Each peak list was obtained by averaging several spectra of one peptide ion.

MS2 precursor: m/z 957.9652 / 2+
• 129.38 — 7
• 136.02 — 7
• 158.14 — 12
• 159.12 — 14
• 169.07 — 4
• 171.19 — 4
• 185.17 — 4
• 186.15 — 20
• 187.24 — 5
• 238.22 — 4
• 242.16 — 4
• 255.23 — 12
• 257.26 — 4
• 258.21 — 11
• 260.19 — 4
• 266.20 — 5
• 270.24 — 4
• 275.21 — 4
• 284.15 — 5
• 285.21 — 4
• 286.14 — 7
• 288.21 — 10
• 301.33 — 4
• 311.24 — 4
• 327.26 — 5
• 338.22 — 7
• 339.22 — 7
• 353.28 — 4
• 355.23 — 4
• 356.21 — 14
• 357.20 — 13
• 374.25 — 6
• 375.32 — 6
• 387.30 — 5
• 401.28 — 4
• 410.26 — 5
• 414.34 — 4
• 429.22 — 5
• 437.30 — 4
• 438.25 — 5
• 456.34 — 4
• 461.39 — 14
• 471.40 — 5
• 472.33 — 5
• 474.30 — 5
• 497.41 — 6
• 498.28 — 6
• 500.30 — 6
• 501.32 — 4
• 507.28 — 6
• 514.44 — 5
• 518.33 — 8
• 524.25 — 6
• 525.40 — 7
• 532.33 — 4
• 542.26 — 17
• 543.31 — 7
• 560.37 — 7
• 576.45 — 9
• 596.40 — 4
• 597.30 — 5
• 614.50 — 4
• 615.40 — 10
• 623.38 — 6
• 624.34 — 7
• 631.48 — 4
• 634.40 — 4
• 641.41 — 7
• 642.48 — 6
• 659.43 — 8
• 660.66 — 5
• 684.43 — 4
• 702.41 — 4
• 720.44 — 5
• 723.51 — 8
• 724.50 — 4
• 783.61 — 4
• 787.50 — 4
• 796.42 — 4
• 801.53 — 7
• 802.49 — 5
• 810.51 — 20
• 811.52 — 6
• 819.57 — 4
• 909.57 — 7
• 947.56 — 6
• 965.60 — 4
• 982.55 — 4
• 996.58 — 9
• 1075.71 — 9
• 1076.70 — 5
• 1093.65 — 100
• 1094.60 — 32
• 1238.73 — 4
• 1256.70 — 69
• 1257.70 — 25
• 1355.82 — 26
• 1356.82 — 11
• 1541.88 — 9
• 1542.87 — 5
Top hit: NASTWVYPSVSFDSVQK
Confidence: 99%
Monoisotopic mass: 1913.9159 Da; Share of listed intensity explained: 59%; Residues the ladder does not order: N1-A2, S3-T4, S14-V15, Q16-K17
Ion assignments:
158.14 a2
159.12 immonium W
169.07 b2-NH3
186.15 b2
255.23 b3-H2O
257.26 y2-H2O
258.21 y2-NH3
275.21 y2
356.21 b4-H2O
461.39 y4
532.33 a5
542.26 b5-H2O
560.37 b5
576.45 y5
631.48 a6
641.41 b6-H2O
659.43 b6
723.51 y6
724.50 y6 iso1
810.51 y7
811.52 y7 iso1
909.57 y8
996.58 y9
1075.71 y10-H2O
1093.65 y10
1094.60 y10 iso1
1238.73 y11-H2O
1256.70 y11
1257.70 y11 iso1
1355.82 y12
1356.82 y12 iso1
1541.88 y13
1542.87 y13 iso1

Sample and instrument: Source species: Zea mays. Fragmentation by HCD. Expect fragment mass errors of up to 0.5 m/z.